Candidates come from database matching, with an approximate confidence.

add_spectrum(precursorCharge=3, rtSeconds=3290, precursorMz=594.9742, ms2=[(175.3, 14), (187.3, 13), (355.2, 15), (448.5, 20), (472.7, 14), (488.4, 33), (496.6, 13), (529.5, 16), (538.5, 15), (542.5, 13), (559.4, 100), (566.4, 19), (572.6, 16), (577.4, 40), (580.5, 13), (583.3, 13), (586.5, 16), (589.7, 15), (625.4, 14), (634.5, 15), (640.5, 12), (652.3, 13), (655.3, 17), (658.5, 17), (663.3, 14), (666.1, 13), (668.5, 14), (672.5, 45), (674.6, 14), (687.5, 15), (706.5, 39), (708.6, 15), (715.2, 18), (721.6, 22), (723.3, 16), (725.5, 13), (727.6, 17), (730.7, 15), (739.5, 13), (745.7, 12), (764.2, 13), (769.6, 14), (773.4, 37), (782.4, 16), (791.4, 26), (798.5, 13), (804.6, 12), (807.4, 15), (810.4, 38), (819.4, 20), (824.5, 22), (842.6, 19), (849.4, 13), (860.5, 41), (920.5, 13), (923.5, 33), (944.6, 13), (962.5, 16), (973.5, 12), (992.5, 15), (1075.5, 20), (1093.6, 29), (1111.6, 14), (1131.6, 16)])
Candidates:
* SDGAALHSAISTIAQNAR (prob. 99%)
Elemental formula: C73H123N25O27; Precursor mass error: -0.7 ppm; Matched intensity: 39%; Backbone bonds with an ion: 10 of 17; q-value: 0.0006; Precursor neutral mass: 1781.901 Da; Order not shown by the fragments: S1-H7, Q15-N16
Explained peaks:
175.3: y1+
488.4: y4+
559.4: y5+
566.4: y11++ or y17+++
652.3: b7+
672.5: y6+
739.5: b8+
769.6: b16++
773.4: y7+
810.4: b9+
860.5: y8+
923.5: b10+
973.5: y9+
992.5: b11-H2O+
1093.6: b12-H2O+
1111.6: b12+
1131.6: y11+

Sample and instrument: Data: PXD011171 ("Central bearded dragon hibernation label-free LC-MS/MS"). The sample analysed here came from Pogona vitticeps. Digested with trypsin. The instrument used was Orbitrap Fusion Lumos. Low-resolution MS/MS; allow 0.5 m/z on fragment masses.